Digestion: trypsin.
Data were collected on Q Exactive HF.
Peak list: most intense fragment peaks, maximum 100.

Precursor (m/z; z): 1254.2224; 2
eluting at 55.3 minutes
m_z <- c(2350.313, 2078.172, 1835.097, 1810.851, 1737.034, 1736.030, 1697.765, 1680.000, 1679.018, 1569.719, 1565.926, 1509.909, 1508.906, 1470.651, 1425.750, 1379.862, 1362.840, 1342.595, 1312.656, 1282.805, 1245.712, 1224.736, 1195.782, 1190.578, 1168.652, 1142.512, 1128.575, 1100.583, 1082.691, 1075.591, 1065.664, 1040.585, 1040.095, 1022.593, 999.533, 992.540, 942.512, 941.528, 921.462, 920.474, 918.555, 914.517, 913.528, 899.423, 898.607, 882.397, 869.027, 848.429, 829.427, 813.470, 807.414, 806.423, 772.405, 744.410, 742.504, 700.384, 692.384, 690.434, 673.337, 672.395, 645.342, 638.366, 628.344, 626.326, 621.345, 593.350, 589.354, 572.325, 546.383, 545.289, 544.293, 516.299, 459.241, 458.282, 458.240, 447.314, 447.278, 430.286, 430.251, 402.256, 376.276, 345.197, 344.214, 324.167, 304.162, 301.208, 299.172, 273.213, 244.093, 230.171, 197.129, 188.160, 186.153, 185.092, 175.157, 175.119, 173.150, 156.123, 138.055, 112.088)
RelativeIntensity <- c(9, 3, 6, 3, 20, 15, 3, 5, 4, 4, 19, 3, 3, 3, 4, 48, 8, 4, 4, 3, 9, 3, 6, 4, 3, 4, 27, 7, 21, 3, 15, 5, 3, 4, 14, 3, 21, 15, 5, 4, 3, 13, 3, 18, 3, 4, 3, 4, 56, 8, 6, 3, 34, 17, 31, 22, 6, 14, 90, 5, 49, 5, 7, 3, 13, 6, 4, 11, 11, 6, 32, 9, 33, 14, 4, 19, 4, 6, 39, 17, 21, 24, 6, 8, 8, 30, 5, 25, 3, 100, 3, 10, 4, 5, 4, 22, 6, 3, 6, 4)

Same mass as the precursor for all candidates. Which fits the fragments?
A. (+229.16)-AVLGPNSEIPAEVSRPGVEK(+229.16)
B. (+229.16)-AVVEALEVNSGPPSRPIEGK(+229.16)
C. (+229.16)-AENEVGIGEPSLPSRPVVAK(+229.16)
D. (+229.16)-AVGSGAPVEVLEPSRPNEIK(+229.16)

Answer: C

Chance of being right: 99%
Marked peaks: 112.09 imm(R-NH3), 185.09 PS internal, 197.13 PV internal, 230.17 intact tag, 244.09 EN internal, 273.21 a1, 301.21 b1, 376.28 y1, 402.26 a2, 430.25 b2, 430.29 y2-NH3, 447.31 y2, 516.30 a3, 544.29 b3, 546.38 y3, 638.37 PSLPSR internal, 645.34 a4, 673.34 b4, 690.43 y11++, 742.50 y5, 744.41 a5, 772.41 b5, 829.43 b6, 898.61 y6, 914.52 a7, 942.51 b7, 999.53 b8, 1065.66 y8-NH3, 1082.69 y8, 1100.58 a9, 1128.58 b9, 1195.78 y9, 1245.71 parent-NH3++, 1282.81 y10, 1312.66 b11, 1362.84 y11-NH3, 1379.86 y11, 1425.75 b12, 1508.91 y12, 1509.91 y12 M+1, 1565.93 y13, 1679.02 y14, 1736.03 y15, 1737.03 y15 M+1, 1835.10 y16, 2078.17 y18